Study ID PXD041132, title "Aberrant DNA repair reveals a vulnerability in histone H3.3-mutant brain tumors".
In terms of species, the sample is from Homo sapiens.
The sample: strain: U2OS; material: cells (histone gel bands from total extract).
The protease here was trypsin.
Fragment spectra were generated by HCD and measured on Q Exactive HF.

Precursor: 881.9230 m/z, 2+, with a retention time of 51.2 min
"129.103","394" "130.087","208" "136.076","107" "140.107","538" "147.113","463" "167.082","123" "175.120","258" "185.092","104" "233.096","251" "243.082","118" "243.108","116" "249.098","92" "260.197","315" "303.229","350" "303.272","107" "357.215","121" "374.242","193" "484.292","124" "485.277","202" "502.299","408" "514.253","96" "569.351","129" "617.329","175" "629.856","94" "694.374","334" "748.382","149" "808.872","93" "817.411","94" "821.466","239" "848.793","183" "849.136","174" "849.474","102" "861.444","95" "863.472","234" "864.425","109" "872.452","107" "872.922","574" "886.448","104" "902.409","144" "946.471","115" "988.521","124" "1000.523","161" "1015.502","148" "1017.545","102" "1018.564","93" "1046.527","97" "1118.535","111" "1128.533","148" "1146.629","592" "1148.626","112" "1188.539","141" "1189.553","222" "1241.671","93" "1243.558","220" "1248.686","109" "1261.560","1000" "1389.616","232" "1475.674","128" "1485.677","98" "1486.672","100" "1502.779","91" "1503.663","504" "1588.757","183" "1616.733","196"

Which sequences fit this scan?
EMDEQIRLMDQNLK (confidence 99%)

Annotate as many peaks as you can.
129.103: y1-H2O+; 130.087: y1-NH3+; 147.113: y1+; 233.096: a2+; 243.082: b2-H2O+; 243.108: QN internal; 260.197: y2+; 357.215: y3-NH3+; 374.242: y3+; 484.292: y4-H2O+; 485.277: y4-NH3+; 502.299: y4+; 617.329: y5+; 629.856: y10++; 694.374: y11++; 808.872: b13++; 817.411: y13++; 861.444: y7+; 872.922: prec-H2O++; 902.409: b7+; 1000.523: y8-NH3+; 1015.502: b8+; 1017.545: y8+; 1128.533: b9-H2O+; 1241.671: y10-NH3+; 1243.558: b10-H2O+; 1261.560: b10+; 1389.616: b11+; 1475.674: a12+; 1502.779: y12+; 1503.663: b12+; 1588.757: a13+; 1616.733: b13+

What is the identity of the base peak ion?
Identity of m/z 1261.560: b10+ - the first 10 residues (EMDEQIRLMD), charge 1+.